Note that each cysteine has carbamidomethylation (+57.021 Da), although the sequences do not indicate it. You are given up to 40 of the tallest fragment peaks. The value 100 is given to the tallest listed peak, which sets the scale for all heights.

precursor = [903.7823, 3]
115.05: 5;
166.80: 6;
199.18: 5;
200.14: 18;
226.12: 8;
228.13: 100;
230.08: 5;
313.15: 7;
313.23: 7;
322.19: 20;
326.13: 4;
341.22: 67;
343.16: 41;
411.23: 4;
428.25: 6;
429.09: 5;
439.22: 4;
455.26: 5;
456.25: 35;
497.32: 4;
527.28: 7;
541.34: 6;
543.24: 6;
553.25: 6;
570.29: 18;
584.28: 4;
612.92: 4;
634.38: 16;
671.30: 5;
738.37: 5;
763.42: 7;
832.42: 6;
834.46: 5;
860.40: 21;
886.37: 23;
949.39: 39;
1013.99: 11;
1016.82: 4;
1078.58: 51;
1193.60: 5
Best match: (carb)-ALLNDIPQSTEQYDPFAEHRPPK
Certainty: 99%
Elemental formula: C120H181N33O39; Theoretical neutral mass: 2708.3194 Da; Error: +2.1 ppm; Share of listed intensity explained: 71%; Bond coverage: 12 of 22; Taxon: Homo sapiens; Measured neutral mass: 2708.325 Da
What each peak is: 115.05 = b(1), 200.14 = a(2), 226.12 = internal-PQ, 228.13 = b(2), 230.08 = internal-ND, 313.15 = internal-PQS, 313.23 = a(3), 341.22 = b(3), 343.16 = internal-LND, 455.26 = b(4), 456.25 = internal-LLND, 497.32 = y(4), 543.24 = internal-PQSTE, 570.29 = b(5), 634.38 = y(5), 671.30 = internal-PQSTEQ, 738.37 = internal-PFAEHR, 763.42 = y(6), 834.46 = y(7), 1013.99 = y(17)^2+, 1078.58 = y(9), 1193.60 = y(10)

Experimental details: Source species: Homo sapiens. Sample details: clinical group: histologically normal; time: adult; material: CD4+ T cells; extract: basic reversed-phase peptide fractionation; method: basic reversed-phase fractionation, LTQ Orbitrap Velos; fraction: 09. Frag. method: HCD.